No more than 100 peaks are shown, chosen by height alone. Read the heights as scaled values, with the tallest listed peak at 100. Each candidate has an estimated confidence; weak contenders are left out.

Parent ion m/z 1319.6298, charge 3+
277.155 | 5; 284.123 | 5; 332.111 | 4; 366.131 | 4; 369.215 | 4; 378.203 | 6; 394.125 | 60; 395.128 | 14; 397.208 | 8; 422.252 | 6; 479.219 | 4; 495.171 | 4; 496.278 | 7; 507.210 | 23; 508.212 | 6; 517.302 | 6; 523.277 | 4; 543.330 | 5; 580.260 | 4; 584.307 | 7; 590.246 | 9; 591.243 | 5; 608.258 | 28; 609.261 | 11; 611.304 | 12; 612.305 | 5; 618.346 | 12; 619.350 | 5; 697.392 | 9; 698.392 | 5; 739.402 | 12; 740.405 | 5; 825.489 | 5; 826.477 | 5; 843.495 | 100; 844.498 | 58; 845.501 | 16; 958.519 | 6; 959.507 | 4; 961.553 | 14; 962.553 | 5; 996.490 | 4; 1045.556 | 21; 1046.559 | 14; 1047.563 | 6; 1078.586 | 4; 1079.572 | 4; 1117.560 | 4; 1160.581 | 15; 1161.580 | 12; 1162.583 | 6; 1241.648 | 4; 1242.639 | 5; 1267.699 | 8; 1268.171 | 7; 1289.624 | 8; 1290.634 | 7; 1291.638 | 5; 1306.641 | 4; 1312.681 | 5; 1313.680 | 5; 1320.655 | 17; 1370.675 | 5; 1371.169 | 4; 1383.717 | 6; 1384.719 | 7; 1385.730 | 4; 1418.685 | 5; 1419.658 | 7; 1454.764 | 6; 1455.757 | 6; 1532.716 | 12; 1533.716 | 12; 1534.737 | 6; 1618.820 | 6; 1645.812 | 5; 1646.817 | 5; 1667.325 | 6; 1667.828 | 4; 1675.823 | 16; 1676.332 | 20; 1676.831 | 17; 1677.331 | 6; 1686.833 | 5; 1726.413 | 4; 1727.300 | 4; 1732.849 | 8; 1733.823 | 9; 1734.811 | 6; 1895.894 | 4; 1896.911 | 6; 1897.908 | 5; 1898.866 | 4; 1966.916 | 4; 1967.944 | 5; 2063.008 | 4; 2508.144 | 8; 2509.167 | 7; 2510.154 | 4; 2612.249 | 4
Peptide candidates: {"DDYLTPEGLVDKPELYAAAYSLNEEN[Deamidated]SDPKTQELK": 0.98}
Modifications: deamidation on N26
Error: -1.6 ppm
Explained intensity: 66%
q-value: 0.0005
Marked peaks: [(277.155, "int YL"), (284.123, "int PEG"), (332.111, "int EN[Deamidated]S"), (366.131, "a3"), (378.203, "int YLT"), (394.125, "b3"), (395.128, "b3 iso1"), (397.208, "int PEGL"), (422.252, "y7²⁺"), (479.219, "a4"), (496.278, "int PEGLV"), (507.210, "b4"), (508.212, "b4 iso1"), (517.302, "y4"), (523.277, "y9²⁺"), (580.260, "a5"), (584.307, "int PKTQE"), (590.246, "b5-H2O"), (608.258, "b5"), (609.261, "b5 iso1"), (611.304, "int PEGLVD"), (612.305, "int PEGLVD iso1"), (618.346, "y5"), (619.350, "y5 iso1"), (697.392, "int PKTQEL"), (698.392, "int PKTQEL iso1"), (825.489, "y7-H2O"), (826.477, "y7-NH3"), (843.495, "y7"), (844.498, "y7 iso1"), (845.501, "y7 iso2"), (958.519, "y8"), (1045.556, "y9"), (1046.559, "y9 iso1"), (1047.563, "y9 iso2"), (1160.581, "y10"), (1161.580, "y10 iso1"), (1162.583, "y10 iso2"), (1289.624, "y11"), (1290.634, "y11 iso1"), (1291.638, "y11 iso2"), (1418.685, "y12"), (1532.716, "y13"), (1533.716, "y13 iso1"), (1645.812, "y14"), (1646.817, "y14 iso1"), (1732.849, "y15"), (1895.894, "y16"), (1896.911, "b34-H2O²⁺"), (1966.916, "y17")]

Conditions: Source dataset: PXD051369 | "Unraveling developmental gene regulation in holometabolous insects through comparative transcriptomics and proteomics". Sample organism: Bombyx mori. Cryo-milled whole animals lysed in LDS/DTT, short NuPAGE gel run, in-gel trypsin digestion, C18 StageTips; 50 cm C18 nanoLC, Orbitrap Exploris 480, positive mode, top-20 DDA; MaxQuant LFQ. Sample details: material: whole animal; time: egg, freshly laid (white); stage: egg. The protease used was trypsin. Note that the data were acquired on Orbitrap Exploris 480 with HCD fragmentation.